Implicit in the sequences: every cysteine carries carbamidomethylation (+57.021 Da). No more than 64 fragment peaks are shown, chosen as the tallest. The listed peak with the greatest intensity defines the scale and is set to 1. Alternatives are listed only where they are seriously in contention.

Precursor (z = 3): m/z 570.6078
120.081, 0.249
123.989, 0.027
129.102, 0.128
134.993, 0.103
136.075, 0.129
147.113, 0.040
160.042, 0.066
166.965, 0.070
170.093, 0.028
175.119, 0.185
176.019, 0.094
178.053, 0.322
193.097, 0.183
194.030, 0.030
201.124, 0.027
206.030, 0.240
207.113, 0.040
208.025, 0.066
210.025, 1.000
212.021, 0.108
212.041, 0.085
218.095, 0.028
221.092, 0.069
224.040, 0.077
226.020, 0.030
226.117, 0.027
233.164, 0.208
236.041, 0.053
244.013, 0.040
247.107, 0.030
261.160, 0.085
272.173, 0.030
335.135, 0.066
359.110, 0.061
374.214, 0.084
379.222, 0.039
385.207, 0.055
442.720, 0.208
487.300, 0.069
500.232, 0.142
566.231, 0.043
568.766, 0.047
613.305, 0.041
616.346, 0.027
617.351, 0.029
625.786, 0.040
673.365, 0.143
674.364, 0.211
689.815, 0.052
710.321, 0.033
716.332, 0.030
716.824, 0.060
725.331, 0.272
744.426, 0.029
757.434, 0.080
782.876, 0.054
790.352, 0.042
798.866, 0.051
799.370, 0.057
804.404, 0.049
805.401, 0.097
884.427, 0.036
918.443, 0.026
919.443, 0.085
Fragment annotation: y1 (175.119), y5 (613.305), y6²⁺ (385.207), y7 (884.427), y7²⁺ (442.720), y8²⁺ (500.232), y9²⁺ (568.766), y10²⁺ (625.786), y11²⁺ (689.815), y12²⁺ (725.331), y13²⁺ (798.866), b2 (261.160), y12-H2O²⁺ (716.332), y12-NH3²⁺ (716.824), y13-NH3²⁺ (790.352), a2 (233.164), F immonium (120.081), y13²⁺ iso1 (799.370)
Sequences that fit: {"LFAQNHN[+0.9840]DRHSVDR": 0.99}
Molecular formula: C71H108N26O24
Calculated mass: 1708.8030 Da
Bonds covered: 10 of 13
Order taken from the database: H10-D13

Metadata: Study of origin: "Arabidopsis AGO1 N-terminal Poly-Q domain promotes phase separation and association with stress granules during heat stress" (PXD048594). Sample source (organism): Arabidopsis thaliana. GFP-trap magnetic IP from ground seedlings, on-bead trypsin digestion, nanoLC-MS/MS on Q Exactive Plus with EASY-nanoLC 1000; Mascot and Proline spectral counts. Sample conditions: material: seedlings, GFP immunoprecipitate. Protease used: trypsin. Analysis was carried out on Q Exactive Plus.